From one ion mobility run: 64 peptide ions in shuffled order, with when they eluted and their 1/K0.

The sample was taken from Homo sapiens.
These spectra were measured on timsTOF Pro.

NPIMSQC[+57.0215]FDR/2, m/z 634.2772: 41.7 min, 1/K0 0.930
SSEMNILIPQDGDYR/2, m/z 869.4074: 64.0 min, 1/K0 1.112
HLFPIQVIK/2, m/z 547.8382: 57.3 min, 1/K0 0.942
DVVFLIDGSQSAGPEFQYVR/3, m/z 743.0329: 88.4 min, 1/K0 0.959
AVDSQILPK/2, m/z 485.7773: 37.7 min, 1/K0 0.842
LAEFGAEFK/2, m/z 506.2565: 50.2 min, 1/K0 0.840
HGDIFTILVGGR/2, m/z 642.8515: 72.8 min, 1/K0 0.952
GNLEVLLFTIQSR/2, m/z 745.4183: 89.3 min, 1/K0 1.013
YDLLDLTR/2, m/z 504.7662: 68.1 min, 1/K0 0.871
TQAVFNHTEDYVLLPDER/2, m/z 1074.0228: 62.5 min, 1/K0 1.210
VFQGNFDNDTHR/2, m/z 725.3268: 28.6 min, 1/K0 1.012
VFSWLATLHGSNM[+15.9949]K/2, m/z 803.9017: 61.2 min, 1/K0 1.109
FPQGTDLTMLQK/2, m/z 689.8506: 58.9 min, 1/K0 0.983
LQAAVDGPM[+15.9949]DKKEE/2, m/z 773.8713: 22.8 min, 1/K0 1.081
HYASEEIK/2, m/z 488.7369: 12.9 min, 1/K0 0.858
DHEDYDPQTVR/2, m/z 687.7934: 25.4 min, 1/K0 0.958
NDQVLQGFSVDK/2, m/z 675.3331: 52.4 min, 1/K0 0.967
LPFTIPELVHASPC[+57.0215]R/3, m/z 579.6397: 75.6 min, 1/K0 0.875
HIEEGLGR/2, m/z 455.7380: 17.1 min, 1/K0 0.805
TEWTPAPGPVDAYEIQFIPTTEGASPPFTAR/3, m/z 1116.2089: 97.2 min, 1/K0 1.090
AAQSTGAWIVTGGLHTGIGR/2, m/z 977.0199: 60.3 min, 1/K0 1.264
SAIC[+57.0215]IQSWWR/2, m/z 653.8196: 71.9 min, 1/K0 0.939
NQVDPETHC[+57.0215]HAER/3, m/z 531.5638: 13.0 min, 1/K0 0.820
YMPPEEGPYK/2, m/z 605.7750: 35.7 min, 1/K0 0.899
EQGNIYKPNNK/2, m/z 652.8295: 14.0 min, 1/K0 0.958
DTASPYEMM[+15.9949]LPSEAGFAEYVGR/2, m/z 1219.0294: 85.7 min, 1/K0 1.279
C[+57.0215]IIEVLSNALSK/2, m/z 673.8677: 80.8 min, 1/K0 0.990
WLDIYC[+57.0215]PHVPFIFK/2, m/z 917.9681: 92.3 min, 1/K0 1.162
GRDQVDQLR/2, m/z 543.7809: 17.7 min, 1/K0 0.877
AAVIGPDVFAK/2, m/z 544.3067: 56.7 min, 1/K0 0.882
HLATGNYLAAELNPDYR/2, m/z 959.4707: 57.4 min, 1/K0 1.162
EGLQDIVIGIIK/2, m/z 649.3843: 95.1 min, 1/K0 0.972
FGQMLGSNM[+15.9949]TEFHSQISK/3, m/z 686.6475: 48.3 min, 1/K0 0.944
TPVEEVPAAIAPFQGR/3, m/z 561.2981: 67.1 min, 1/K0 0.921
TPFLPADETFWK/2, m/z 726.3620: 78.3 min, 1/K0 1.009
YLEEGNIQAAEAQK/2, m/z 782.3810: 39.6 min, 1/K0 1.026
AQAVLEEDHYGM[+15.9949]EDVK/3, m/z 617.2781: 36.0 min, 1/K0 0.856
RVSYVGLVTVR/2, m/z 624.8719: 45.3 min, 1/K0 0.966
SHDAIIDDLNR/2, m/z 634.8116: 39.3 min, 1/K0 0.927
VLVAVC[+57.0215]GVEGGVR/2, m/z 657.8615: 51.7 min, 1/K0 0.970
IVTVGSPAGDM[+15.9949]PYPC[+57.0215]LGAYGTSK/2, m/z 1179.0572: 63.5 min, 1/K0 1.312
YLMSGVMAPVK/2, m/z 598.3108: 56.7 min, 1/K0 0.924
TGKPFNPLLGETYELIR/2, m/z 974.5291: 76.8 min, 1/K0 1.197
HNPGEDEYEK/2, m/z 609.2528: 11.8 min, 1/K0 0.904
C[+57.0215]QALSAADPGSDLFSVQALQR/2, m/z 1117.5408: 77.1 min, 1/K0 1.247
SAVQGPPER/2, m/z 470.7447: 17.8 min, 1/K0 0.813
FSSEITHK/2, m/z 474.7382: 16.4 min, 1/K0 0.825
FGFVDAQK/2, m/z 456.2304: 40.9 min, 1/K0 0.831
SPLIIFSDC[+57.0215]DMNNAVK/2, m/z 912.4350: 73.8 min, 1/K0 1.131
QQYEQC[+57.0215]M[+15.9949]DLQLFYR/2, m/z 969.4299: 63.1 min, 1/K0 1.144
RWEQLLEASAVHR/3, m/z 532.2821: 48.0 min, 1/K0 0.843
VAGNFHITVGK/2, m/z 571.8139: 36.8 min, 1/K0 0.900
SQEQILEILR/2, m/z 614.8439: 67.6 min, 1/K0 0.942
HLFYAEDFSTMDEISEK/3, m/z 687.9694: 69.0 min, 1/K0 0.971
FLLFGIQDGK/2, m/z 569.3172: 76.7 min, 1/K0 0.897
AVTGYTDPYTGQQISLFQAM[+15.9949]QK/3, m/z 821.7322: 71.0 min, 1/K0 1.075
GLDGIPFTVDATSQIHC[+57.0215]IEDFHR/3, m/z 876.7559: 80.2 min, 1/K0 1.088
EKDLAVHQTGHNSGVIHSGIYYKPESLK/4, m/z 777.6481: 37.1 min, 1/K0 1.035
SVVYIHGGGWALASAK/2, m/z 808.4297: 53.7 min, 1/K0 1.092
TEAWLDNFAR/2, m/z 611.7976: 62.3 min, 1/K0 0.927
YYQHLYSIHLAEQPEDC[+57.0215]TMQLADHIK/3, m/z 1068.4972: 64.4 min, 1/K0 1.148
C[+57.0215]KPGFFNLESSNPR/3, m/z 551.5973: 45.6 min, 1/K0 0.839
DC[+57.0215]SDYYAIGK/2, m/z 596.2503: 39.5 min, 1/K0 0.916
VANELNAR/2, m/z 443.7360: 18.3 min, 1/K0 0.789